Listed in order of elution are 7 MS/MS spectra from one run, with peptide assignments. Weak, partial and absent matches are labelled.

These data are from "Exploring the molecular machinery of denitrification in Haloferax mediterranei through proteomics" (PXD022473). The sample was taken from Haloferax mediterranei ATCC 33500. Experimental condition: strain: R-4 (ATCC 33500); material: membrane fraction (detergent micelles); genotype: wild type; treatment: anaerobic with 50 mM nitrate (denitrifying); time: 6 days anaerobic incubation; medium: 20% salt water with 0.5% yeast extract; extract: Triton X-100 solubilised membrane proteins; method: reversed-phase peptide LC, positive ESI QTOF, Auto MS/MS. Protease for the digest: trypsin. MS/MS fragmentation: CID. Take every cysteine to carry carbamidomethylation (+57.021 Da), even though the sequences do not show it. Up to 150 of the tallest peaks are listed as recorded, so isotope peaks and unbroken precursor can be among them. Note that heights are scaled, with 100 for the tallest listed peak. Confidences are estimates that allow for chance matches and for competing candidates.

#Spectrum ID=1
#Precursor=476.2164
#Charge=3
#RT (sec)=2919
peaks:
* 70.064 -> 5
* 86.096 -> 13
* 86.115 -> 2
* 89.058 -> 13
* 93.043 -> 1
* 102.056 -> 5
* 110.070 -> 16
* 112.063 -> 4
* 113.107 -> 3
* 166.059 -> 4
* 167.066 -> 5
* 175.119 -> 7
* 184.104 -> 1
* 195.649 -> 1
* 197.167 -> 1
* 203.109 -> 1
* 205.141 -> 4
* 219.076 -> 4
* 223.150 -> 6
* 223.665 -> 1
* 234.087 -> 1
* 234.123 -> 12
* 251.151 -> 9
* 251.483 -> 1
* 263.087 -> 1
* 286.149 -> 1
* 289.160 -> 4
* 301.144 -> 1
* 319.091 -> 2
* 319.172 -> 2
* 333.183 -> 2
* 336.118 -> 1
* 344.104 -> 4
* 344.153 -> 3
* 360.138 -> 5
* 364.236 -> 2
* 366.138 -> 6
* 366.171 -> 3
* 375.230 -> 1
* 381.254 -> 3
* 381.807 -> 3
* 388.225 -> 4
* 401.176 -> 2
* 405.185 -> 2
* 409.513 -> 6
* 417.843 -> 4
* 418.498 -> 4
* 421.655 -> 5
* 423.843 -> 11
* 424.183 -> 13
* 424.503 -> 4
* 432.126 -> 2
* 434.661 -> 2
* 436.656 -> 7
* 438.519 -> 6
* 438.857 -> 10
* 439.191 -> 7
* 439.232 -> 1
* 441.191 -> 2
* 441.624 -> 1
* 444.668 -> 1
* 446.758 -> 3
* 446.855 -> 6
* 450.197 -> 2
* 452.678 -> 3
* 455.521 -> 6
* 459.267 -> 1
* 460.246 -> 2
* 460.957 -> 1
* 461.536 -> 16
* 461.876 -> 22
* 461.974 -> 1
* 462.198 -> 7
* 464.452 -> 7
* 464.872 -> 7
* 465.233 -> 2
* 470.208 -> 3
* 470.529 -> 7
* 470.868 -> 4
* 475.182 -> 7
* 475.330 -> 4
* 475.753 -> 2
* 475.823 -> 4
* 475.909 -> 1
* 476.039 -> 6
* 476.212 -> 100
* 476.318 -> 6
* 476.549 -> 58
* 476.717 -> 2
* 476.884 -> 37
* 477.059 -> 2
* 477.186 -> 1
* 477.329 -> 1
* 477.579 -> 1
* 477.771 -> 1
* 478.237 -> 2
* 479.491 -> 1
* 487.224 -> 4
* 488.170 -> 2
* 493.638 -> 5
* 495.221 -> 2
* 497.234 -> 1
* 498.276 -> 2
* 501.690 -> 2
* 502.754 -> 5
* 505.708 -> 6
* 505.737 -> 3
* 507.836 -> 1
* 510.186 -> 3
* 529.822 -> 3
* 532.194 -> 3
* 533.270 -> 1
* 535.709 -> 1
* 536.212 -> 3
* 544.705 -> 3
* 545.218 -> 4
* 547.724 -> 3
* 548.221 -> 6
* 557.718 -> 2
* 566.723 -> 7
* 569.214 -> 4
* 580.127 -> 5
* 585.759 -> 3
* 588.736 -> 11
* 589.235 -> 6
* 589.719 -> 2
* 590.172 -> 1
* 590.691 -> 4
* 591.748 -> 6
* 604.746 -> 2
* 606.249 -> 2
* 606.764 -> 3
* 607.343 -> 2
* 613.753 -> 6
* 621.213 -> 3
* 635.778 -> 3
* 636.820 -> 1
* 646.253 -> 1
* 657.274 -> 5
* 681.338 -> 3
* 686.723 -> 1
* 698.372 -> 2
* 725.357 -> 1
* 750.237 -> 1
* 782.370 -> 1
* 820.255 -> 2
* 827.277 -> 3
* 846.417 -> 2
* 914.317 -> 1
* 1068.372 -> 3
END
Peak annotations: -
Possible identities: no peptide assigned

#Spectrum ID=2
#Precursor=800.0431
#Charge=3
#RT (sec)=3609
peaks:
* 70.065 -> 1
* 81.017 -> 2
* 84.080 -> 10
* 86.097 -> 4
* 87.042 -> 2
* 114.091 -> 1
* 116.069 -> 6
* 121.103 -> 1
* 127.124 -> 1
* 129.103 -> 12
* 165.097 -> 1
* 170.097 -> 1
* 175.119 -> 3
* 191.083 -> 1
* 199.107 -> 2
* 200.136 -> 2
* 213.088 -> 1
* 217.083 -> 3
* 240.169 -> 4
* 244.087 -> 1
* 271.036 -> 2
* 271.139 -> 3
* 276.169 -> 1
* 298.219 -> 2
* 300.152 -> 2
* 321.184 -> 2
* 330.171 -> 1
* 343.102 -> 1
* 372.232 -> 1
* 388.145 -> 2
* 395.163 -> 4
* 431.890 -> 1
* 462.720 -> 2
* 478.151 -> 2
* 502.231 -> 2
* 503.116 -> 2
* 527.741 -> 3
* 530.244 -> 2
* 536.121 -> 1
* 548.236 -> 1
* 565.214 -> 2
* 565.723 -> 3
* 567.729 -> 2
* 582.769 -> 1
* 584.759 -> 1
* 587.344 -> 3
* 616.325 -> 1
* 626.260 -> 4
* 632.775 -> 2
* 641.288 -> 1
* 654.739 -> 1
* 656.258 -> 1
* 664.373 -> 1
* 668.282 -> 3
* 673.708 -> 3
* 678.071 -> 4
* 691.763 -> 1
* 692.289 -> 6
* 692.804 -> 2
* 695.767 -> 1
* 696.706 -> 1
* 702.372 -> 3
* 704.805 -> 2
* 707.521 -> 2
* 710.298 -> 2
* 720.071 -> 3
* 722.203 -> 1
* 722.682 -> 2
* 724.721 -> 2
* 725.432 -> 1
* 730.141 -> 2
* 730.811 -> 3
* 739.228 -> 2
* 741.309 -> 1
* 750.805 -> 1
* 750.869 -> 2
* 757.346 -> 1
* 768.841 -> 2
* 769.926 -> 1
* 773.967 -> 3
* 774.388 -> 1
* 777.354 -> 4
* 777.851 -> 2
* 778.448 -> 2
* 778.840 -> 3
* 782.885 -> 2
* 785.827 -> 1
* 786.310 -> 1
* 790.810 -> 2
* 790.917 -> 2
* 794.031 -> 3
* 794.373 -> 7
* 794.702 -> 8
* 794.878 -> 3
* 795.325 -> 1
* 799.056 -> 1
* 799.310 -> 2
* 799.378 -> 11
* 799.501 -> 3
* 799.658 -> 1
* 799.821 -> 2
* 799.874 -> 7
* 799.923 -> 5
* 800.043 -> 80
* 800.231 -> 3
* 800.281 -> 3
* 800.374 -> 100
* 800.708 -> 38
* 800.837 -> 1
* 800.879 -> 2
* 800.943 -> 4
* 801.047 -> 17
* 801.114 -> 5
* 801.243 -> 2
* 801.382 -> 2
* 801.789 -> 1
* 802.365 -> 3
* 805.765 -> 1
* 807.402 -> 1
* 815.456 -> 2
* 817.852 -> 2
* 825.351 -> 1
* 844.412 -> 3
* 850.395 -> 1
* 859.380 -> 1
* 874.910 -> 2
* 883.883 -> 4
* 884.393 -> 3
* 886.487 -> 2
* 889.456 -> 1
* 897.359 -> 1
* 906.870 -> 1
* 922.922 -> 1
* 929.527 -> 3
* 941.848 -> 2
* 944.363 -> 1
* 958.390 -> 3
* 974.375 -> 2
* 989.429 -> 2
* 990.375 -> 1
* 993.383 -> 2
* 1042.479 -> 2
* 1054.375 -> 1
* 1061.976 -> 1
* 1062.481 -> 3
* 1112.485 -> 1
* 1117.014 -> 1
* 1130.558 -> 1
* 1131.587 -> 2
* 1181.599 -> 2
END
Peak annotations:
- P immonium, 70.065
- K-NH3 immonium, 84.080
- L/I immonium, 86.097
- y1, 175.119
- b2, 276.169
- int(ALD), 300.152
- b4-NH3, 502.231
- y10 2+, 584.759
- y5, 587.344
- b11 2+, 692.289
- y6, 702.372
- y12-NH3 2+, 704.805
- y13-H2O 2+, 768.841
- precursor-H2O 3+, 794.031
- y7, 815.456
- b7, 844.412
- y15 2+, 883.883
- y8, 886.487
- b15-H2O 2+, 897.359
- y18 2+, 1061.976
- y18 2+ isotope, 1062.481
- b19 2+, 1112.485
Possible identities:
#1 KFENIPDEEKDEALDEAVIR, carrying a calcium ion in place of two protons (+37.947 Da) at an undetermined site, 40%

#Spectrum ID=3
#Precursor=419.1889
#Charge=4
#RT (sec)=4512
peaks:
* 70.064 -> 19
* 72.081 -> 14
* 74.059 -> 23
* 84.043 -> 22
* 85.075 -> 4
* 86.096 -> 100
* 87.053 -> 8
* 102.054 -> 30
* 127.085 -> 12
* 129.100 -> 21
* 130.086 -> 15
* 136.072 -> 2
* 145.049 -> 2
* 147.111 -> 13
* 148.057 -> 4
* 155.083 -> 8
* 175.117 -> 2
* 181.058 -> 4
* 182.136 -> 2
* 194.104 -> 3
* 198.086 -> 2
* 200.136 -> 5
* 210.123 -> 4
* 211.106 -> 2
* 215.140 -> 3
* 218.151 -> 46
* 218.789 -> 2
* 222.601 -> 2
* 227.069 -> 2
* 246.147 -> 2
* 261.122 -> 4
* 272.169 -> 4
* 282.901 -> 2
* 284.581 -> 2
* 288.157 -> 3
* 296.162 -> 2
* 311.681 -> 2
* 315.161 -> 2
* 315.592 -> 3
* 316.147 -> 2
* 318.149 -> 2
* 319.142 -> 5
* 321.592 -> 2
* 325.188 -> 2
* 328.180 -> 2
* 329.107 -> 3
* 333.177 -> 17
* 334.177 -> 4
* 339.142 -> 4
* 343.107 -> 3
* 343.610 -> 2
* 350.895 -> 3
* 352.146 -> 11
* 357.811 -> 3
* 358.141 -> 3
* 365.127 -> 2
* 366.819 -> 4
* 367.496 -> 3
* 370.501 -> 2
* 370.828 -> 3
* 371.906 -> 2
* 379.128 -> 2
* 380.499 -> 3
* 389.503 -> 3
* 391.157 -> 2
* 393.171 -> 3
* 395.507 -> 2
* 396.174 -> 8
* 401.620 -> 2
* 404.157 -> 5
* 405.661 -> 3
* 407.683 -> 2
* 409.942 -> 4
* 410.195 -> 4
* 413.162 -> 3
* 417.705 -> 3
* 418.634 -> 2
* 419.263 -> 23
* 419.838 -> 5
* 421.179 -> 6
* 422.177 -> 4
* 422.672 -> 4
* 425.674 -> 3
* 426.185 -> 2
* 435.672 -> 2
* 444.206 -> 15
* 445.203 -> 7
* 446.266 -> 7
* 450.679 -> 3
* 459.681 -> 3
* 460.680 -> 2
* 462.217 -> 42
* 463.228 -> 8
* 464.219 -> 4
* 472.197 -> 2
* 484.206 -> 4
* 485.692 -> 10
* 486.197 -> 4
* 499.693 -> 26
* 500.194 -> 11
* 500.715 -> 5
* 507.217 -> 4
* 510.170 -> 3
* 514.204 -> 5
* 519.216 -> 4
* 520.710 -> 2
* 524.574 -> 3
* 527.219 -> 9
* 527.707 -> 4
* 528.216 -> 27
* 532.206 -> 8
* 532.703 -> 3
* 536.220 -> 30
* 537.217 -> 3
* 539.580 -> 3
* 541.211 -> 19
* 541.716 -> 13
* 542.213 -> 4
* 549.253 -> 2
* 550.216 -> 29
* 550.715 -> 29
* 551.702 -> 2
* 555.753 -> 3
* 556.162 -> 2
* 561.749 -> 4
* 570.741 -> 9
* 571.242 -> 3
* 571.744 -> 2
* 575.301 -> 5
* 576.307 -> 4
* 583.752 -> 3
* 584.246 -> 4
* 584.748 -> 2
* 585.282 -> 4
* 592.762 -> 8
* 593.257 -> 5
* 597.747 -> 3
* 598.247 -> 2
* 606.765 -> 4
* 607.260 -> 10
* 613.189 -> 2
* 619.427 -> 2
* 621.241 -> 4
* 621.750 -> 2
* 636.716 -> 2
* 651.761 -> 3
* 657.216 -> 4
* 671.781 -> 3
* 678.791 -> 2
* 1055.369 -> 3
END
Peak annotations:
- P immonium, 70.064
- y1 2+, 74.059
- L/I immonium, 86.096
- E immonium, 102.054
- a2, 127.085
- y1-NH3, 130.086
- y1, 147.111
- b2, 155.083
- y2, 218.151
- y5 2+, 288.157
- y3-H2O, 315.161
- y3-NH3, 316.147
- b3, 318.149
- y3, 333.177
- y3 isotope, 334.177
- y4-H2O, 444.206
- y4, 462.217
- b5, 556.162
- y5, 575.301
- y5 isotope, 576.307
- y12 2+, 678.791
Possible identities:
#1 GPYAEEAIETLEDAK, carrying a calcium ion in place of two protons (+37.947 Da) at an undetermined site, 90%

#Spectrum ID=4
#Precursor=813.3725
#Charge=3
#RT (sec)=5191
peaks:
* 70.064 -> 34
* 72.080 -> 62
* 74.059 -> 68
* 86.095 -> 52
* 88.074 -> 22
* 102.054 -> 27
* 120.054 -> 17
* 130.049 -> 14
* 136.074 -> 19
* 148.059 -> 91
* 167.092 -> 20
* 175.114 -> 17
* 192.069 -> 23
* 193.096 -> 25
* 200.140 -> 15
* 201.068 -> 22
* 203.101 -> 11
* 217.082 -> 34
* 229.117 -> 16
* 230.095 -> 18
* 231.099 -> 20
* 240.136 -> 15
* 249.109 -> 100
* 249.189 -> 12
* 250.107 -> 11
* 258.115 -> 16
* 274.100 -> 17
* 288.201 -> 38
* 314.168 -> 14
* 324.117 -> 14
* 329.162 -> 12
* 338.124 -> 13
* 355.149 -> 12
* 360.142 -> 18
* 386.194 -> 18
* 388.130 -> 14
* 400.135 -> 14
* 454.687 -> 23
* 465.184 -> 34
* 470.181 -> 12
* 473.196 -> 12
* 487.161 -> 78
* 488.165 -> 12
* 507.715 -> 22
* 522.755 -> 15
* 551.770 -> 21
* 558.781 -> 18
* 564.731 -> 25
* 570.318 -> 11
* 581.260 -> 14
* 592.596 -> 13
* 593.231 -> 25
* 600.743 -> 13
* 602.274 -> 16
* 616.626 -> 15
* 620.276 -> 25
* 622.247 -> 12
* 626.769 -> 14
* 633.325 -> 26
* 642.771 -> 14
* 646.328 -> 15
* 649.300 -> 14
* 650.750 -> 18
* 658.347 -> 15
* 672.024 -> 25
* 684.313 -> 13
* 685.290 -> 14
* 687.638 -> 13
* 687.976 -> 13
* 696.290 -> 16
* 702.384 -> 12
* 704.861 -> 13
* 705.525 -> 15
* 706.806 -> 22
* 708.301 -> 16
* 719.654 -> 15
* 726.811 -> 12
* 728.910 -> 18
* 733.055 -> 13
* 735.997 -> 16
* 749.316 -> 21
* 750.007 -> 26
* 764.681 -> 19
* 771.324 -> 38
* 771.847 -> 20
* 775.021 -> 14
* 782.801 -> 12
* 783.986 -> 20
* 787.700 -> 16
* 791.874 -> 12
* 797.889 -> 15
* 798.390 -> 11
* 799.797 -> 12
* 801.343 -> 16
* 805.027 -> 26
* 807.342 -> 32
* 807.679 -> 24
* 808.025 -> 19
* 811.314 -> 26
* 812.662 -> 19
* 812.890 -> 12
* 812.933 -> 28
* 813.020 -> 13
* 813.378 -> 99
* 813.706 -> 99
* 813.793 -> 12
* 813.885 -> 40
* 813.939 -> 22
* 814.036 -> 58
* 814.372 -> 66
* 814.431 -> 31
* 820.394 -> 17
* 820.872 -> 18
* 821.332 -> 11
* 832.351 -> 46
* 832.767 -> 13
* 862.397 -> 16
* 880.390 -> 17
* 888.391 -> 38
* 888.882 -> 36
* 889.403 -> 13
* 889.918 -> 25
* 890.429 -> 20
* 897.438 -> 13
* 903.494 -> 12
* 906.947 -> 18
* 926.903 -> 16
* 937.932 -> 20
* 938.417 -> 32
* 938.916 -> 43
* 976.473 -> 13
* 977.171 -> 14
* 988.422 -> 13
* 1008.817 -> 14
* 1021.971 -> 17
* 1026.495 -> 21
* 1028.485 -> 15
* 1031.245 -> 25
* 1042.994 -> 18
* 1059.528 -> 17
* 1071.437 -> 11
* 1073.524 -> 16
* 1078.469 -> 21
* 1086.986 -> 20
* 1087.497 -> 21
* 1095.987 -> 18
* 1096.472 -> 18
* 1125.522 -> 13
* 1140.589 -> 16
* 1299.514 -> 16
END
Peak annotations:
- P immonium, 70.064
- V immonium, 72.080
- T immonium, 74.059
- L/I immonium, 86.095
- E immonium, 102.054
- y1-H2O, 130.049
- Y immonium, 136.074
- y1, 148.059
- y2-H2O, 231.099
- y2, 249.109
- b3, 274.100
- y3, 400.135
- b9 2+, 454.687
- y4, 487.161
- y4 isotope, 488.165
- b11 2+, 564.731
- b6, 581.260
- b12 2+, 593.231
- y6, 685.290
- b7, 696.290
- b14 2+, 706.806
- b15 2+, 771.324
- y22 3+, 775.021
- b8, 811.314
- b16 2+, 820.872
- y8, 897.438
- b19 2+, 976.473
- y9, 1026.495
- b10, 1071.437
- b21-NH3 2+, 1086.986
- b21-NH3 2+ isotope, 1087.497
- b13, 1299.514
Possible identities:
#1 DASGHIDDPYGGNIEVLVVSETE and a sodium ion in place of a proton (+21.982 Da), position not fixed by the fragments, 90%

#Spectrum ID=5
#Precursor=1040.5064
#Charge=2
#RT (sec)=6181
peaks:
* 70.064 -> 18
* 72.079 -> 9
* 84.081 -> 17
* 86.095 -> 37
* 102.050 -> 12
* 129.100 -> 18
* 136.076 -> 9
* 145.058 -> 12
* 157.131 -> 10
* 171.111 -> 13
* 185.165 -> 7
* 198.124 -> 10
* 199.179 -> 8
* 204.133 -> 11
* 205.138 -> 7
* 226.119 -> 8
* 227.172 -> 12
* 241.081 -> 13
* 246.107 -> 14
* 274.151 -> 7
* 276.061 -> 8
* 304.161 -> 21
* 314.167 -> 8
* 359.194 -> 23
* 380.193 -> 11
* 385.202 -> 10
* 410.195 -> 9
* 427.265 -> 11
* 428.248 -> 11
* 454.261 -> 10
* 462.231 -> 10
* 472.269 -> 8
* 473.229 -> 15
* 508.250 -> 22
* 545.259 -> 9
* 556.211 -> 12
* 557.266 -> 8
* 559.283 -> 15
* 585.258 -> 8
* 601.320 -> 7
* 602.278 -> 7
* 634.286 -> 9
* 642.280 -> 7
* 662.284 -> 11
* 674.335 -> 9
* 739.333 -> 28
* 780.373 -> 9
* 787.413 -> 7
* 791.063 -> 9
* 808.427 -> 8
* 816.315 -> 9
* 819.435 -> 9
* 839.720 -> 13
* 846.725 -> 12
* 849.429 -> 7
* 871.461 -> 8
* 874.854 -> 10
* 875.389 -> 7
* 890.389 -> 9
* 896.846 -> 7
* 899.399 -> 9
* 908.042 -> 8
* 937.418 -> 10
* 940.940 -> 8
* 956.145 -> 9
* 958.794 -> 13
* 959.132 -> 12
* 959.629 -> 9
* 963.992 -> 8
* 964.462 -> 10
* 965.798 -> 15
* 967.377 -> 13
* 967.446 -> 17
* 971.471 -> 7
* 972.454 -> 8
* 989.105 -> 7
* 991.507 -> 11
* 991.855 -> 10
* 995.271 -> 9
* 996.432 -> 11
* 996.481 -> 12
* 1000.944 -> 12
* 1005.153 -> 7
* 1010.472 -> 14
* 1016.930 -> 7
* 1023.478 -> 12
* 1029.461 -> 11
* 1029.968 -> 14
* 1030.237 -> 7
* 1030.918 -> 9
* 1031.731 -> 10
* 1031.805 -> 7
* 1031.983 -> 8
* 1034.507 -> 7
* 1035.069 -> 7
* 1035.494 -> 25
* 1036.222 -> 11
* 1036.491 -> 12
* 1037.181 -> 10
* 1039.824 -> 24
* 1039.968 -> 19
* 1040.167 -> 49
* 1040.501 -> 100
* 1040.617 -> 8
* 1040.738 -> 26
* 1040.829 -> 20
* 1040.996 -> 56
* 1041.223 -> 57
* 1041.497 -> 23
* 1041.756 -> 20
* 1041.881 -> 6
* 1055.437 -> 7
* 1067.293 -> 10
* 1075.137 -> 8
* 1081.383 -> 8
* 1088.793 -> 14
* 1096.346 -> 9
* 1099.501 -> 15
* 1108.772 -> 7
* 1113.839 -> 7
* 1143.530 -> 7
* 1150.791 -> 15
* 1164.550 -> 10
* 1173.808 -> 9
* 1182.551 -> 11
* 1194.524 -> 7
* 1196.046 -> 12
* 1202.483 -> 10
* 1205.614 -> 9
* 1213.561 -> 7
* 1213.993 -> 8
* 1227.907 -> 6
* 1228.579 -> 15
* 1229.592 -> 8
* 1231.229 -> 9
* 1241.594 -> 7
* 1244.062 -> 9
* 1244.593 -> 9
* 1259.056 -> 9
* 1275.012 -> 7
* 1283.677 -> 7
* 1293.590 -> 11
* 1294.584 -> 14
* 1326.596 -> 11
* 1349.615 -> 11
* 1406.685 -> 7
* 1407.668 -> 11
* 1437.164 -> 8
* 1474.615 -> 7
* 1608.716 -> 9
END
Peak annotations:
- L/I immonium, 86.095
- y2, 304.161
- b4, 359.194
- b5-H2O, 454.261
- b5, 472.269
- y4, 508.250
- b7, 674.335
- b8, 787.413
- y7, 849.429
- y8, 964.462
- precursor-NH3 2+, 1031.983
- y9, 1035.494
- y9 isotope, 1036.491
- precursor 2+, 1040.501
- y10, 1164.550
- b12-H2O, 1213.561
- y11, 1293.590
- y11 isotope, 1294.584
- y12, 1406.685
- y14, 1608.716
Possible identities:
#1 LSSALSDLEEADS(fo)LIGFER, 85%
Precursor mass error: -1.2 ppm
Matched intensity: 19%
Bonds covered: 10 of 18
Order taken from the database: L1-A4, S6-D7, S13-I15, G16-F17, E18-R19

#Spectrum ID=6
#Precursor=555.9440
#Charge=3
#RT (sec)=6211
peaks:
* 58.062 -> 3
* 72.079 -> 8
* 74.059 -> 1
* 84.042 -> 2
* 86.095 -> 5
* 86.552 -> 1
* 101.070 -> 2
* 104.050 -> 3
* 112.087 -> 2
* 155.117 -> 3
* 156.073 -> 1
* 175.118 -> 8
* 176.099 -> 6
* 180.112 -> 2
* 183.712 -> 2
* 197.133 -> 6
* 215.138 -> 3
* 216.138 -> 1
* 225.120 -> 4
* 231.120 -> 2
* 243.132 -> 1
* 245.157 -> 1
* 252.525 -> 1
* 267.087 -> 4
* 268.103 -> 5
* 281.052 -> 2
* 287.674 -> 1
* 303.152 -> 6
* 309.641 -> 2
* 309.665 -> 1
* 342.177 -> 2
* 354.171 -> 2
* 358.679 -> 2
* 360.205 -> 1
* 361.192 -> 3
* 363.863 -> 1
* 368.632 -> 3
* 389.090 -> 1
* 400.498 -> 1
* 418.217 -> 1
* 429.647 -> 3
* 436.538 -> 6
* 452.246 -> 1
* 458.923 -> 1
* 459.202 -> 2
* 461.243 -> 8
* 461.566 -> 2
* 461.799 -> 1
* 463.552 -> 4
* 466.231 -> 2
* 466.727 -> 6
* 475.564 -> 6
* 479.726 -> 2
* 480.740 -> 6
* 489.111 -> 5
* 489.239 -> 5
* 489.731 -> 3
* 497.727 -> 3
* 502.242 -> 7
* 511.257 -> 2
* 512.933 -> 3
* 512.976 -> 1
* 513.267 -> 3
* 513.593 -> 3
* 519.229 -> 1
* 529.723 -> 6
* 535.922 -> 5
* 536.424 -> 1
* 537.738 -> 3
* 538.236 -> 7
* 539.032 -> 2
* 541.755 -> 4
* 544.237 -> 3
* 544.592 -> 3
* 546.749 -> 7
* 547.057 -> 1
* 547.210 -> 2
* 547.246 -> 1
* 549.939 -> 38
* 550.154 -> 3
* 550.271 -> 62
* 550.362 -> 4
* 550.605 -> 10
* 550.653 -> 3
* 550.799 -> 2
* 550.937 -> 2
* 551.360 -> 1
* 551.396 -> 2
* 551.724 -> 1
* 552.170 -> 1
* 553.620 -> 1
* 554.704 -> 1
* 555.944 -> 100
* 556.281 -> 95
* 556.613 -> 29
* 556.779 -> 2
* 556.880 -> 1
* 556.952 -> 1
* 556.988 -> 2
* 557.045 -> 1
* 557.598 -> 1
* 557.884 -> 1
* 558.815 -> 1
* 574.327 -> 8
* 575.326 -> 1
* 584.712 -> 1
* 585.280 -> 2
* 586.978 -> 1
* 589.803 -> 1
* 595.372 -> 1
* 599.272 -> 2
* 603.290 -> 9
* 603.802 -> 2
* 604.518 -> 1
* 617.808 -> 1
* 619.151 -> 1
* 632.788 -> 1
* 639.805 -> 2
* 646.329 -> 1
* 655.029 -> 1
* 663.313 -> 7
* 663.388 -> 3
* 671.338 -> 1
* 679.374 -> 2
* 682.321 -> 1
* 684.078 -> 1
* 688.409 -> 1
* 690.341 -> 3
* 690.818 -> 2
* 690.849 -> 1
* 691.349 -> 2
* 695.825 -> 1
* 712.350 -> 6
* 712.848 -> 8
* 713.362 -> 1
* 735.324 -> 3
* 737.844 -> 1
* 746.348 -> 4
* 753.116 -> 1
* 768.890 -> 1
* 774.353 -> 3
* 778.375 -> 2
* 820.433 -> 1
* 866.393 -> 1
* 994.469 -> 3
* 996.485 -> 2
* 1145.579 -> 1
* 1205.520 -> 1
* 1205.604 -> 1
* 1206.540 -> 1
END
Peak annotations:
- V immonium, 72.079
- T immonium, 74.059
- L/I immonium, 86.095
- Q immonium, 101.070
- R-NH3 immonium, 112.087
- y1, 175.118
- a2, 215.138
- b2-H2O, 225.120
- b2, 243.132
- int(VQN), 342.177
- b4-H2O, 452.246
- y4, 461.243
- y9 2+, 541.755
- precursor-H2O 3+, 549.939
- precursor-NH3 3+, 550.271
- precursor-NH3 3+ isotope, 550.605
- precursor-NH3 3+ 2nd isotope, 550.937
- y5, 574.327
- y5 isotope, 575.326
- y6-H2O, 671.338
- b6-H2O, 679.374
- y12 2+, 712.350
- y12 2+ isotope, 712.848
- y13 2+, 768.890
Possible identities:
#1 EIVQNILEDLTGQR plus a calcium ion in place of two protons (+37.947 Da), site not determined, 20%
#2 ELVQNILEDLTGQR + a calcium ion in place of two protons (+37.947 Da) (site open), 20%

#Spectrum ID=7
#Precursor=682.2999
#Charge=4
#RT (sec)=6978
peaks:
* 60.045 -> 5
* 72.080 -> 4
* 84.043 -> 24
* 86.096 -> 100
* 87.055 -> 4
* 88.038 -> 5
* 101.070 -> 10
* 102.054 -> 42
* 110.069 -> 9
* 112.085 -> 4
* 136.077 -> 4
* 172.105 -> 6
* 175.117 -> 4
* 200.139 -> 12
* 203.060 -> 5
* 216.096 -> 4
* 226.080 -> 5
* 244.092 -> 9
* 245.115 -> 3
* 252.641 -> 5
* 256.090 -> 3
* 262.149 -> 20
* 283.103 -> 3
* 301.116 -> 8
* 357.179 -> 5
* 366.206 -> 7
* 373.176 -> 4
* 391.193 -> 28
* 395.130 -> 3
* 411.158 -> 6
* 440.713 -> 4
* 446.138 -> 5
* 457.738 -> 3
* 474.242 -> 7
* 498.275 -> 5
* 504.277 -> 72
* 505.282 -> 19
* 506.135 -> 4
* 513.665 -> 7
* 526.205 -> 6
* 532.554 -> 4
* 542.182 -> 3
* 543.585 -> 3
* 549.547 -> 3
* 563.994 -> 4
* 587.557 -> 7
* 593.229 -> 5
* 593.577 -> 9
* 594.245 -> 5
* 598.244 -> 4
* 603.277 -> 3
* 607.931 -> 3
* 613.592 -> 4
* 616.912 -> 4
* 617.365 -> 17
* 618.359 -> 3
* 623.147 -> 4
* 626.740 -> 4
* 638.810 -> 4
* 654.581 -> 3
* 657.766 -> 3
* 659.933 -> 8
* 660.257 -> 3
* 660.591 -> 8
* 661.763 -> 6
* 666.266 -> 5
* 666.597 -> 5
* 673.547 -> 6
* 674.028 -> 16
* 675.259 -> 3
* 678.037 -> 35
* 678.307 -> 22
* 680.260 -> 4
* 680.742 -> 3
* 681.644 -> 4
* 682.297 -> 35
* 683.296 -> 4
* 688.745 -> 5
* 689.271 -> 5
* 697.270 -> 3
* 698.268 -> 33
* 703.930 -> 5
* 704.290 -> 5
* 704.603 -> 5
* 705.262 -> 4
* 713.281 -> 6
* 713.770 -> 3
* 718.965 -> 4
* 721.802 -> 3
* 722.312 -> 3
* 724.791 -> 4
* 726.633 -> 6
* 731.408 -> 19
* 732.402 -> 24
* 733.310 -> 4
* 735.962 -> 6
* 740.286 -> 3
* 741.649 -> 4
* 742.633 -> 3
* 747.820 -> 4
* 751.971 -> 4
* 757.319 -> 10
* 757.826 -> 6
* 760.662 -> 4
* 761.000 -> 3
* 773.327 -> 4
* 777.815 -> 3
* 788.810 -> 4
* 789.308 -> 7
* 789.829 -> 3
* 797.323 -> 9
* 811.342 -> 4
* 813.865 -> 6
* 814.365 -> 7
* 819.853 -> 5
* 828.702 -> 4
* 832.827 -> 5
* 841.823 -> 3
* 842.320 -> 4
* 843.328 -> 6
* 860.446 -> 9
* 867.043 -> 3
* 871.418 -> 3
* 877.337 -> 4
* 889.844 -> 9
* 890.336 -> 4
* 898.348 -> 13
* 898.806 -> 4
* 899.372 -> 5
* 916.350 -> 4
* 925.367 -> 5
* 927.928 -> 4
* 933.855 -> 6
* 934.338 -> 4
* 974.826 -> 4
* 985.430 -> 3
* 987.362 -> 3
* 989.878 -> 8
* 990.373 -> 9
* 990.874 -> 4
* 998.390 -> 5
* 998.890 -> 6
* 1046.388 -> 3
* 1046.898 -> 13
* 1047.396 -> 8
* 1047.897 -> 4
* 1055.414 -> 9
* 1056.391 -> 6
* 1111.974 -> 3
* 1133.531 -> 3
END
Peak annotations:
- S immonium, 60.045
- E-H2O immonium, 84.043
- L/I immonium, 86.096
- N immonium, 87.055
- D immonium, 88.038
- a1, 101.070
- E immonium, 102.054
- R-NH3 immonium, 112.085
- y1, 175.117
- a2, 216.096
- b2-H2O, 226.080
- b2, 244.092
- y4 2+, 252.641
- y2, 262.149
- b3-H2O, 283.103
- b3, 301.116
- int(ENI), 357.179
- y6 2+, 366.206
- y3-H2O, 373.176
- y3, 391.193
- b4-H2O, 411.158
- y8-NH3 2+, 457.738
- y4, 504.277
- y4 isotope, 505.282
- y5, 617.365
- precursor-NH3 4+, 678.037
- precursor 4+, 682.297
- y13-NH3 2+, 713.281
- y13 2+, 721.802
- y6, 731.408
- b7-NH3, 740.286
- b7, 757.319
- y15 2+, 813.865
- y15 2+ isotope, 814.365
- y7, 860.446
- y17 2+, 927.928
- y18 2+, 985.430
- b9, 987.362
- y10, 1133.531
Possible identities:
#1 QDGQEQADDIIAAAESDAENILESR, carrying a calcium ion in place of two protons (+37.947 Da) at an undetermined site, 90%